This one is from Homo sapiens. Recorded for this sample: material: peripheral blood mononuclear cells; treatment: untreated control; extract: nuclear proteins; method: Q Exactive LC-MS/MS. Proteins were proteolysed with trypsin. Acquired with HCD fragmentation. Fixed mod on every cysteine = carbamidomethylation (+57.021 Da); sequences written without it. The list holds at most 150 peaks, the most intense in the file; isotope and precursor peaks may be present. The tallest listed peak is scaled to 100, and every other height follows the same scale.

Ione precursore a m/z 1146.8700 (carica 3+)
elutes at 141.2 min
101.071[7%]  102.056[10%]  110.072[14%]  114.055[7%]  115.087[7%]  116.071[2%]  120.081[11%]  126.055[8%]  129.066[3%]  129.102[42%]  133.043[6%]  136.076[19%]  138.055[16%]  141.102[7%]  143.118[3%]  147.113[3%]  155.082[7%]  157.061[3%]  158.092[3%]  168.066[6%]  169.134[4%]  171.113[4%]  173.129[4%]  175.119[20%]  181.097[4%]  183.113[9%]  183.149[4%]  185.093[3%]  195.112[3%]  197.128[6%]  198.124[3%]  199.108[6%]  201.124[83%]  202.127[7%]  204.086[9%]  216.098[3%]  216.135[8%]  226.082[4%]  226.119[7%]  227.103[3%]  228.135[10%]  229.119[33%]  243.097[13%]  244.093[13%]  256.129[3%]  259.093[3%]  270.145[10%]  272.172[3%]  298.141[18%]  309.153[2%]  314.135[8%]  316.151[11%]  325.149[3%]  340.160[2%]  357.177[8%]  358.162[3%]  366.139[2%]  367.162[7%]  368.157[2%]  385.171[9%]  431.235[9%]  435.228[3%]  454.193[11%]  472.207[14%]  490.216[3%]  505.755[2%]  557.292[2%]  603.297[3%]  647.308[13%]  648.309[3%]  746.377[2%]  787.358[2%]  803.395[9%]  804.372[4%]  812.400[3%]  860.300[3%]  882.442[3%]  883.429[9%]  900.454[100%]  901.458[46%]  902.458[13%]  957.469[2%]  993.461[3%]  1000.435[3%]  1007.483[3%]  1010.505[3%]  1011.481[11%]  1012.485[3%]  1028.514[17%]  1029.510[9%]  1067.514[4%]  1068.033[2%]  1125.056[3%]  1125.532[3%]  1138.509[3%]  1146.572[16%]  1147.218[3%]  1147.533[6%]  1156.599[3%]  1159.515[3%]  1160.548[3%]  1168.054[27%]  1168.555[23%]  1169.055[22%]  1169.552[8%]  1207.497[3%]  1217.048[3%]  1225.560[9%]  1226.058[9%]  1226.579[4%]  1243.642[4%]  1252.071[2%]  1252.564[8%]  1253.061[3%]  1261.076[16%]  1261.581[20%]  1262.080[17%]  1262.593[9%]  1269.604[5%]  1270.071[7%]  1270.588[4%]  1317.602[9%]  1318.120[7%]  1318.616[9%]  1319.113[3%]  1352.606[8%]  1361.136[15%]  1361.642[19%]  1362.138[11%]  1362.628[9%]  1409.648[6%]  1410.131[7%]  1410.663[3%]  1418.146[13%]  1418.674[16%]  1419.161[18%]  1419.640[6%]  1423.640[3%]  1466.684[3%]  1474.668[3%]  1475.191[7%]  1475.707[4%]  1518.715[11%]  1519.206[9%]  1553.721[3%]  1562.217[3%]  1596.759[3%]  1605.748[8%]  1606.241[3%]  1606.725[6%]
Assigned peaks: 900.454 y8, 201.124 a2, 901.458 y8 isotope, 229.119 b2, 1168.054 y20^2+, 1168.555 y20^2+ isotope, 1169.055 y20^2+ 2nd isotope, 175.119 y1, 1261.581 y22^2+ isotope, 1361.642 y24^2+ isotope, 298.141 b3-18, 1028.514 y9, 1262.080 y22^2+ 2nd isotope, 1261.076 y22^2+, 1418.674 y25^2+, 1361.136 y24^2+, 472.207 b5-18, 902.458 y8 2nd isotope, 647.308 y5, 1362.138 y24^2+ 2nd isotope, 316.151 b3, 1011.481 y9-17, 120.081 imm F, 1518.715 y27^2+, 102.056 imm E, 1226.058 y21^2+ isotope, 431.235 y3, 803.395 y7, 1029.510 y9 isotope, 385.171 b4-18, 1225.560 y21^2+, 883.429 y8-17, 1262.593 y22^2+ 3rd isotope, 1519.206 y27^2+ isotope, 1317.602 y23^2+, 216.135 int SK, 1605.748 y29^2+, 1169.552 y20^2+ 3rd isotope, 1352.606 y24-17^2+, 1252.564 y22-17^2+, 1410.131 y25-17^2+, 101.071 imm Q, 1270.071 b23^2+, 226.119 int QP, 155.082 int PG, 1475.191 y26^2+, 202.127 a2 isotope, 1409.648 y25-18^2+, 1243.642 y11, 1067.514 y18^2+, 1466.684 y26-17^2+, 1253.061 y22-17^2+ isotope, 1606.241 y29^2+ isotope, 1562.217 y28^2+, 490.216 b5, 1012.485 y9-17 isotope, 648.309 y5 isotope, 259.093 int EE, 1217.048 y21-17^2+, 158.092 y1-17, 1010.505 y9-18, 882.442 y8-18, 603.297 b6, 1553.721 y28-17^2+, 1159.515 y20-17^2+, 1156.599 y10, 198.124 int QP-28, 1596.759 y29-18^2+, 505.755 y9-18^2+, 746.377 y6, 1252.071 y22-18^2+, 787.358 b8-18
First choice: DISSSLN(deam)SLADSNAREFEEESKQPGVSEQQR
Confidence: very strong
Close rivals: none
Modifications: deamidation on N7
Molecular formula: C140H224N42O59
Monoisotopic mass: 3437.5819 Da
Precursor error: +1.8 ppm
Cleavages seen: 20 of 30
Observed mass: 3437.588 Da
Order not fixed by the main ion series: D1-I2, S12-N13, A14-E20, S27-E28